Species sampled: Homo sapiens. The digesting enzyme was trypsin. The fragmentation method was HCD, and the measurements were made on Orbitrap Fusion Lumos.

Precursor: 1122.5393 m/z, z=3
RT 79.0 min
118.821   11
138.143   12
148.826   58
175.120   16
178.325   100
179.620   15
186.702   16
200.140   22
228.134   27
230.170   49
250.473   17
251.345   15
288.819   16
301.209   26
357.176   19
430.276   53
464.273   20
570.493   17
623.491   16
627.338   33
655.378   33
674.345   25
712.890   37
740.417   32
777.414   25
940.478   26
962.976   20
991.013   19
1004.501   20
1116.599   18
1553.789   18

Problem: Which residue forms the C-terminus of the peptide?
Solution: The residue is arginine (R).

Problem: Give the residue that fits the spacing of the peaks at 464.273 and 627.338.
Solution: The match is tyrosine (Y): gap 163.065, residue mass 163.063.

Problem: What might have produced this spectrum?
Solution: (+229.16)-AYYLPK(+229.16)DDEYYQFC(+57.02)YVDEDGVVR (0.99)

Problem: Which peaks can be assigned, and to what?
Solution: y4 = 430.276, whole tag = 230.170, b8^2+ = 712.890, b3 = 627.338, b7^2+ = 655.378, b4 = 740.417, b1 = 301.209, b11^2+ = 940.478, y6 = 674.345, b9^2+ = 777.414, b12^2+ = 1004.501, b2 = 464.273, y1 = 175.120

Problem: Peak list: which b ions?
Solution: b1, b2, b3, b4, b7, b8, b9, b11 and b12.

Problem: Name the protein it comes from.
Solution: Calcium-binding and coiled-coil domain-containing protein 2 (CALCOCO2, Q13137), residues 95 to 117.

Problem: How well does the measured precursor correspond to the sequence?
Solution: The error is -1.3 ppm relative to the theoretical m/z of 1122.5407.